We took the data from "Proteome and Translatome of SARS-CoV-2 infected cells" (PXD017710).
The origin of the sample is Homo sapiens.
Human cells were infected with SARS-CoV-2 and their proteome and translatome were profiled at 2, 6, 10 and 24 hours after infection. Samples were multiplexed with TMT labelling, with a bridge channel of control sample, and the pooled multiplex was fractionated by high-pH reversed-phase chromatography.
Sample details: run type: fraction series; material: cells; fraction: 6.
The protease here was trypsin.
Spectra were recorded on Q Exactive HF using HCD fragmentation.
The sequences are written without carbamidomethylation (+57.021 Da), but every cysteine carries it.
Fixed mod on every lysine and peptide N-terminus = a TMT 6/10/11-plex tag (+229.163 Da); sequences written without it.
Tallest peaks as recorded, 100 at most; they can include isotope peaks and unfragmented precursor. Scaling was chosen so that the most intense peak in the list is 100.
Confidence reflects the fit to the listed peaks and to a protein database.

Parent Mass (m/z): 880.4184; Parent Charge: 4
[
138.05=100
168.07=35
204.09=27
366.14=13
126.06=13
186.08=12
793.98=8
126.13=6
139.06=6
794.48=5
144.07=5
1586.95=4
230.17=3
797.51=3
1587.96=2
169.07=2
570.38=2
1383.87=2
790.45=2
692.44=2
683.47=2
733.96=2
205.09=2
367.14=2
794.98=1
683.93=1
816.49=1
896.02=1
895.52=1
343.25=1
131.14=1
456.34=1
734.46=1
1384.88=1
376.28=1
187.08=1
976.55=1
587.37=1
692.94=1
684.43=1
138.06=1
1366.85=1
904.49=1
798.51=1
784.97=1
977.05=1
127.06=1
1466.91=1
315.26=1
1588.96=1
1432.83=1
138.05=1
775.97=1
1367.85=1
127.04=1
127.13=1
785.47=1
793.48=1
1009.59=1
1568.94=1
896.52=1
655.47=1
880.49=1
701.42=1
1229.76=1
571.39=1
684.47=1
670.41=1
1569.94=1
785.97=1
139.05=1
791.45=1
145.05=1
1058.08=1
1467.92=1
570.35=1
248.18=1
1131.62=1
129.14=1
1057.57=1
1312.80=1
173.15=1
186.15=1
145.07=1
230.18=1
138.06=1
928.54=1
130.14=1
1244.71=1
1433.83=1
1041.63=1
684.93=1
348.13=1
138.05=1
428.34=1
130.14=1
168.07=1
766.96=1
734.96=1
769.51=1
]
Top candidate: LLNINPNK plus an N-glycan near 2134 Da; its composition is open, taking the precursor as the M+1 isotope peak - probable
Explained peaks: 343.25 (b1); 456.34 (b2); 570.38 (b3); 683.47 (b4); 797.51 (b5); 655.47 (a4); 769.51 (a5); 138.05 (ox HexNAc fragment); 144.07 (ox HexNAc fragment); 168.07 (ox HexNAc-2H2O); 186.08 (ox HexNAc-H2O); 204.09 (ox HexNAc); 366.14 (ox HexHexNAc); 692.44 (Y0++); 793.98 (Y1++); 895.52 (Y2++); 1383.87 (Y0); 1586.95 (Y1); 230.17 (tag ion); 126.13 (reporter); 127.13 (reporter); 129.14 (reporter); 130.14 (reporter); 130.14 (reporter); 131.14 (reporter); 145.07 (ox HexNAc fragment isotope); 169.07 (ox HexNAc-2H2O isotope); 187.08 (ox HexNAc-H2O isotope); 205.09 (ox HexNAc isotope); 367.14 (ox HexHexNAc isotope); 571.39 (b3 isotope); 684.47 (b4 isotope); 692.94 (Y0++ isotope); 794.48 (Y1++ isotope); 794.98 (Y1++ 2nd isotope); 798.51 (b5 isotope); 896.02 (Y2++ isotope); 896.52 (Y2++ 2nd isotope); 1384.88 (Y0 isotope); 1587.96 (Y1 isotope); 1588.96 (Y1 2nd isotope)